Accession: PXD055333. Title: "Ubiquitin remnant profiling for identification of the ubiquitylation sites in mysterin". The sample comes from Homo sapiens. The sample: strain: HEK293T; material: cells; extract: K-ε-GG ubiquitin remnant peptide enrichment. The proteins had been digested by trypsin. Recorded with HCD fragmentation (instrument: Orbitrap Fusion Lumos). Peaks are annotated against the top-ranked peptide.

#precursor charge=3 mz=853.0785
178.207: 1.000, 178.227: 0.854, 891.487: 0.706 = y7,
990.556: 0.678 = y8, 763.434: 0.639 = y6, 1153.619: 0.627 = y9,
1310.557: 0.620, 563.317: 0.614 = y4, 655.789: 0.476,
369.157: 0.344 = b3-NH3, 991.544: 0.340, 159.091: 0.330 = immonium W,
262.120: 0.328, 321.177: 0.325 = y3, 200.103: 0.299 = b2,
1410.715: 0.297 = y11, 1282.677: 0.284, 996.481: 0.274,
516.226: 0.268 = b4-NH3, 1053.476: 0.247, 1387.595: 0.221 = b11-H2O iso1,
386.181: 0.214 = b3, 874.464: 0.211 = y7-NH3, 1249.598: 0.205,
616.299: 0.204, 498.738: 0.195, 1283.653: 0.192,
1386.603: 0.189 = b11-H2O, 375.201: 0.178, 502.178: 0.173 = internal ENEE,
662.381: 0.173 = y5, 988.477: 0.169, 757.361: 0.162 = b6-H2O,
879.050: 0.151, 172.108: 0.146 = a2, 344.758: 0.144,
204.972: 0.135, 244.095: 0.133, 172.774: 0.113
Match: QAWFIENEEQEYVQTVK(+114.04)SSK (0.99)
PTMs: a diglycine remnant of ubiquitin on K17
Molecular formula: C113H169N29O39
Theoretical neutral mass: 2556.2132 Da
Mass error: +0.2 ppm
Explained intensity: 51%
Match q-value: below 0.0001
Source protein: Annexin A1 (ANXA1, P04083)
Protein positions: 10-29
Taxon: Homo sapiens
Stretches of unproven order: Q1-A2, F4-E9, Q10-E11, S18-K20